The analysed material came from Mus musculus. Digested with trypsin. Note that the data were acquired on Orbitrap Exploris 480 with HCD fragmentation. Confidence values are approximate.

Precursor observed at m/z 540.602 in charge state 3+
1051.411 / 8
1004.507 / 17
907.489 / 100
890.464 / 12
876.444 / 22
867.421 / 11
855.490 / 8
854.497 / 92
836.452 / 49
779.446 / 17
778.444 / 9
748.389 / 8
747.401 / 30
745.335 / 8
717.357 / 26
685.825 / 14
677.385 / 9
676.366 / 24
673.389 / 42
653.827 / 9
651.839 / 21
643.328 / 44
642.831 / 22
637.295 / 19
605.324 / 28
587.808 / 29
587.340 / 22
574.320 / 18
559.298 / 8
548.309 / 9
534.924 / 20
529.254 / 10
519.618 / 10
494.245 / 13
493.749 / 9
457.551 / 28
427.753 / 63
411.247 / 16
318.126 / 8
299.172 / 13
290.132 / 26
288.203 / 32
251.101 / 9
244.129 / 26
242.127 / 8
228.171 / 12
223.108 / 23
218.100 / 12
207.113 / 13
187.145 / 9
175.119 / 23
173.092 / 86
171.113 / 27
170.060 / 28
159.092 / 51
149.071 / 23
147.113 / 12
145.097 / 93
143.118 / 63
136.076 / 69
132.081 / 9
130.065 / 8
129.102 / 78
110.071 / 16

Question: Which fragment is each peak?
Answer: 175.119 (y1), 411.247 (y3), 548.309 (y4), 605.324 (y5), 676.366 (y6), 747.401 (y7), 876.444 (y8), 1004.507 (y9), 559.298 (y10^2), 587.808 (y11^2), 651.839 (y12^2), 717.357 (y13^2), 318.126 (b2), 493.749 (y9-18^2), 494.245 (y9-17^2), 642.831 (y12-18^2), 643.328 (y12-17^2), 290.132 (a2), 534.924 (p-17^3), 299.172 (internal QGL), 110.071 (imm H), 159.092 (imm W)

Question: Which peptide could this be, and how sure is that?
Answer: WMQGLQEAAGHHVR
Probability correct: 99%
Likely also present: TAAYVNAIEK, charge 2, m/z 540.29; its peaks: 147.113 (y1), 173.092 (b2), 244.129 (b3), 574.320 (y5), 673.389 (y6), 836.452 (y7), 907.489 (y8)